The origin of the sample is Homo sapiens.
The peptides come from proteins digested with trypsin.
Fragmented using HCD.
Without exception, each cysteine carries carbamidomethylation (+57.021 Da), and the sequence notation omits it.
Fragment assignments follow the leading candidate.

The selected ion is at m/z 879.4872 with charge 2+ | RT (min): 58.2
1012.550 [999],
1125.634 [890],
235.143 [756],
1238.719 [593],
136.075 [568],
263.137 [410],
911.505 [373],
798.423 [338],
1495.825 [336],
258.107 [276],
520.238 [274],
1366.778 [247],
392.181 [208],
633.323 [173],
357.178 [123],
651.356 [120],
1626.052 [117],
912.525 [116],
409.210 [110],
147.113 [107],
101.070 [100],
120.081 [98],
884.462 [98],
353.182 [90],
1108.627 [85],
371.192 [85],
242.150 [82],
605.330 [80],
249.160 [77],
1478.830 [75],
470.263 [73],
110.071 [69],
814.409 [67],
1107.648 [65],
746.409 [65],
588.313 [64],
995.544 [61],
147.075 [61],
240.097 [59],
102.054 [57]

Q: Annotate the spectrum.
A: y1 +K = 147.113; y5 = 651.356; y6 +F = 798.423; y7 +L = 911.505; y8 +T = 1012.550; y9 +L = 1125.634; y10 +L = 1238.719; y11 +Q = 1366.778; y12 +E = 1495.825; b2 +YV = 263.137; b3 +E = 392.181; b4 +Q = 520.238; b5 +L = 633.323; b6 +L = 746.409; a2 = 235.143; a5 = 605.330; EQ-H2O internal = 240.097; QL internal = 242.150; EQ internal = 258.107; EQL-H2O internal = 353.182; VEQ internal = 357.178; EQL internal = 371.192; imm. Q = 101.070; imm. E = 102.054; imm. F = 120.081; imm. Y = 136.075

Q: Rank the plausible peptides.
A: YVEQLLTLFNRFSK (0.99)